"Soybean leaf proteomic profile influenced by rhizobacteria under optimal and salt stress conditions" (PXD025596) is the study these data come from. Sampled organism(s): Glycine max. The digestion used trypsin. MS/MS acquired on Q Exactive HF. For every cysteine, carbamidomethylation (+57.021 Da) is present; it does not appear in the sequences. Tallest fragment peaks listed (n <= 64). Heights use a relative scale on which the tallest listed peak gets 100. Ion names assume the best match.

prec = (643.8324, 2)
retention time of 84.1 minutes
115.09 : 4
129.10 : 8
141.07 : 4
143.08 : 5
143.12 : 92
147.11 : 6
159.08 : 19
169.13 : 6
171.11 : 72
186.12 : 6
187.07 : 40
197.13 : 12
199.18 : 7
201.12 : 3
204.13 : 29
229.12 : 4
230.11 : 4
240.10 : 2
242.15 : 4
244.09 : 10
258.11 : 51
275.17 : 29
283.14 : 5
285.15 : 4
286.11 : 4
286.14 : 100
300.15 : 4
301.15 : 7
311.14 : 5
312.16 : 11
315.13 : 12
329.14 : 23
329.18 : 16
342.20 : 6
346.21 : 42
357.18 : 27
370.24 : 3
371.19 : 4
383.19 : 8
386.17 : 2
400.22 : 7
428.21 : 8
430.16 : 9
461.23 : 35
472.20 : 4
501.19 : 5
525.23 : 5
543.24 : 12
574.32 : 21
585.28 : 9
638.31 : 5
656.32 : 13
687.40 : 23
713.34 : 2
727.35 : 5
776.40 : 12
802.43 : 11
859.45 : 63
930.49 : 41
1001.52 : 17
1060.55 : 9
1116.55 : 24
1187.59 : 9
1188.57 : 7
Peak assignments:
147.11 y1 +K
204.13 y2 +G
275.17 y3 +A
346.21 y4 +A
461.23 y5 +D
574.32 y6 +L
687.40 y7 +L
802.43 y8 +D
859.45 y9 +G
930.49 y10 +A
1001.52 y11 +A
1116.55 y12 +D
1187.59 y13 +A
171.11 b2 +VA
286.14 b3 +D
357.18 b4 +A
428.21 b5 +A
713.34 b8 +GDL
129.10 y1-H2O
186.12 y2-H2O
329.18 y4-NH3
143.12 a2
400.22 a5
115.09 AA-CO internal
143.08 AA internal
159.08 AD-CO internal
187.07 AD internal
201.12 DL-CO internal
229.12 DL internal
244.09 AGD internal
258.11 ADA internal
300.15 LDA internal
315.13 DAAG internal
329.14 ADAA internal
342.20 DLL internal
371.19 LDAA internal
Top hit: VADAAGDLLDAAGK
Probability: 0.99
Mods: none; Mass error: -0.9 ppm; Bond coverage: 13 of 13; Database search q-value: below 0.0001; Protein match: Nodulin-related protein 1 (LOC100813859, C6TMA8); Order not fixed by the main ion series: none